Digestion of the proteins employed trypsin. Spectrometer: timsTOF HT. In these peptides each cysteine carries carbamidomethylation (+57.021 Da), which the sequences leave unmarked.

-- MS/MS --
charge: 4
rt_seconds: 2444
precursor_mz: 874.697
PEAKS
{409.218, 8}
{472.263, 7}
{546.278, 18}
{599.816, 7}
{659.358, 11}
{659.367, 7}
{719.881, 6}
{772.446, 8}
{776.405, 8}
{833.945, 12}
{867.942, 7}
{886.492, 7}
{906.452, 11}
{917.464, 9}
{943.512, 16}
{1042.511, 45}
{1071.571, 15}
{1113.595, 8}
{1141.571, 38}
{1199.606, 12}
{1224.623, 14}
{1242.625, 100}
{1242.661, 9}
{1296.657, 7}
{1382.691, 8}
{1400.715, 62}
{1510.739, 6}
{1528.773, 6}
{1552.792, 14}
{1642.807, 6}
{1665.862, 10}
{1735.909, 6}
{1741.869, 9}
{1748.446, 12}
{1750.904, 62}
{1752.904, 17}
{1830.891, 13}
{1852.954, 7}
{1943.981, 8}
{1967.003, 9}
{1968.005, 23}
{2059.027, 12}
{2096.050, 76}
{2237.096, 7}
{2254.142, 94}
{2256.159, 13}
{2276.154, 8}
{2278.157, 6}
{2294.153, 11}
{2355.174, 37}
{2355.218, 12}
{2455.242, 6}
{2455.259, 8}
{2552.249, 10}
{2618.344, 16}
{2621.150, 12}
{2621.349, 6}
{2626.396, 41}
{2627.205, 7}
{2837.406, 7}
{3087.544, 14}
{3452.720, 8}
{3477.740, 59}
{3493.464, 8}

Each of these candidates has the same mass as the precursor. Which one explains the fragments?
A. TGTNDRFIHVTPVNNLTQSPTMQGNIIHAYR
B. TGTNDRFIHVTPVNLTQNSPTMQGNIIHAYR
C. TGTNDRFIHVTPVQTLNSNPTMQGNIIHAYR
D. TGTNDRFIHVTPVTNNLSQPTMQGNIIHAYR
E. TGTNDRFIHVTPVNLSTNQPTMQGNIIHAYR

E, which is TGTNDRFIHVTPVNLSTNQPTMQGNIIHAYR.

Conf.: 99%
Fragment annotation: 409.218 y3, 472.263 y8++, 546.278 y4, 659.367 y5, 719.881 b13++, 772.446 y6, 867.942 b16-H2O++, 886.492 y7, 943.512 y8, 1042.511 b9, 1071.571 y9, 1141.571 b10, 1224.623 b11-H2O, 1242.625 b11, 1382.691 y12-H2O, 1400.715 y12, 1528.773 y13, 1552.792 b14, 1642.807 y14, 1665.862 b15, 1752.904 b16, 1830.891 y16, 1943.981 y17, 1968.005 b18, 2096.050 b19, 2237.096 y20-NH3, 2254.142 y20, 2276.154 b21-H2O, 2294.153 b21, 2355.174 y21, 2837.406 b26, 3087.544 b28